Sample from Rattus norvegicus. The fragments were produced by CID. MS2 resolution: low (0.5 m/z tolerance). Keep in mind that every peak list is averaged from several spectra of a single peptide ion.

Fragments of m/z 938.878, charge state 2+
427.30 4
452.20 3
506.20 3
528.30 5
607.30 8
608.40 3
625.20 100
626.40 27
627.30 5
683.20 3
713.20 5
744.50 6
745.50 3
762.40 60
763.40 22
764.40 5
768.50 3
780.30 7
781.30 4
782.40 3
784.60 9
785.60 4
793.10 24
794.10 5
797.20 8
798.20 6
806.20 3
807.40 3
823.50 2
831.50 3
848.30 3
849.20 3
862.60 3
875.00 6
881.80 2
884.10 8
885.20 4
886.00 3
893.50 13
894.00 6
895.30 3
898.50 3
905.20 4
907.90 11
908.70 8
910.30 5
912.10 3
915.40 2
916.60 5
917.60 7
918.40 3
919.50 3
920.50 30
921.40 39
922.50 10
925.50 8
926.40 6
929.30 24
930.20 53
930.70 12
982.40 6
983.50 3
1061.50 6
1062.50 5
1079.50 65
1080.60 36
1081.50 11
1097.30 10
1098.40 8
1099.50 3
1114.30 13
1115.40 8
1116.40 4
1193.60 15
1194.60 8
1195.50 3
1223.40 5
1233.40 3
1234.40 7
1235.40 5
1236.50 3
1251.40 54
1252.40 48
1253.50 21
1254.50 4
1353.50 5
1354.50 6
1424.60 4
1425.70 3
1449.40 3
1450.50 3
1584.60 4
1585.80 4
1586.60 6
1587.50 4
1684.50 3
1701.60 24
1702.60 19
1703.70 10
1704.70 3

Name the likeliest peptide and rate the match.
YEC[Carbamidomethyl]AC[Carbamidomethyl]NPGYHPTHDR
Confidence in the match: almost certain, 99%

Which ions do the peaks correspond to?
y3 427.30; y4 528.30; y5 625.20; y6 762.40; y7 925.50; y8 982.40; y9 1079.50; y10 1193.60; y11 1353.50; y12 1424.60; y13 1584.60; y13^2 793.10; b6 798.20; b7 895.30; b9 1115.40; b12 1450.50; y5-18 607.30; y9-18 1061.50; b4-18 506.20; b6-18 780.30; b9-18 1097.30; b10-18 1234.40; prec-18^2 930.20; y5-18+i 608.40; y6+i 763.40; y7+i 926.40; y8+i 983.50; y9+i 1080.60; b9+i 1116.40; y10+i 1194.60; y11+i 1354.50; y12+i 1425.70

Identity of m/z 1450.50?
m/z 1450.50 represents b12, namely the first 12 residues (YECACNPGYHPT), charge 1+.

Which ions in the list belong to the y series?
y3, y4, y5, y6, y7, y8, y9, y10, y11, y12 and y13.

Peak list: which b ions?
b6, b7, b9 and b12.